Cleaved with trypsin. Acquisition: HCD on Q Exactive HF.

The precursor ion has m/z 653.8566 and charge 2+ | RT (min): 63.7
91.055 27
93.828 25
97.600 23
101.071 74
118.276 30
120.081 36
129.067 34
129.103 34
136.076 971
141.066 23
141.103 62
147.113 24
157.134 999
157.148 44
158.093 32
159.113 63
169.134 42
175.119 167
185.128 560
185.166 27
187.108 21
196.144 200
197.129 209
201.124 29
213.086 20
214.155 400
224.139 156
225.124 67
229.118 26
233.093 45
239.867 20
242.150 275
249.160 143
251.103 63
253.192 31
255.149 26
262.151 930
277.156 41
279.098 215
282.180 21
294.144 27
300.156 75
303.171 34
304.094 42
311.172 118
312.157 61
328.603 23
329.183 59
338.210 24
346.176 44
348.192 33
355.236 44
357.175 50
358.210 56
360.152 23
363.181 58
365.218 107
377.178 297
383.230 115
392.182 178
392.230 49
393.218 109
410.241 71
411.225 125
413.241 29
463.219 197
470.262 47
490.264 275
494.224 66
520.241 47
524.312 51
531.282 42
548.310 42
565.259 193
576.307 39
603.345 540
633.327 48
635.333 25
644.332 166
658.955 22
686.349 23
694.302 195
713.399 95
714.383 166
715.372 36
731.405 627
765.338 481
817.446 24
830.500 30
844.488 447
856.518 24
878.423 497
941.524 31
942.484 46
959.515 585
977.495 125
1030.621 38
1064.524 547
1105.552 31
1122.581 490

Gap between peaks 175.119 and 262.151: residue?
The spacing of 87.032 matches serine (S), whose residue mass is 87.032.

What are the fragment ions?
ion	m/z
immonium Q	101.071
immonium Y	136.076
a2+	157.134
y1-NH3+	158.093
y1+	175.119
b2+	185.128
DL-CO internal	201.124
DL internal	229.118
LY-CO internal	249.160
YD-CO internal	251.103
y2+	262.151
LY internal	277.156
YD internal	279.098
b3+	348.192
LQL internal	355.236
DLQ internal	357.175
y3-NH3+	360.152
y3+	377.178
LYD internal	392.182
b4+	463.219
DLQL internal	470.262
y4+	490.264
YDLQ internal	520.241
a5+	548.310
b5+	576.307
y5+	603.345
b6-H2O+	686.349
y6-H2O+	713.399
y6-NH3+	714.383
y6+	731.405
b7+	817.446
y7+	844.488
y8-NH3+	942.484
y8+	959.515
y9-NH3+	1105.552
y9+	1122.581

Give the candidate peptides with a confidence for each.
- ALYDLQLIDSR 99%
Apparently also in the isolation window: QLSVLAEAMGMR [z=2] - b2+ 242.150, b3+ 329.183, y3+ 363.181, y4+ 494.224, y5+ 565.259, y6+ 694.302, y7+ 765.338, y8+ 878.423, y9+ 977.495, y10+ 1064.524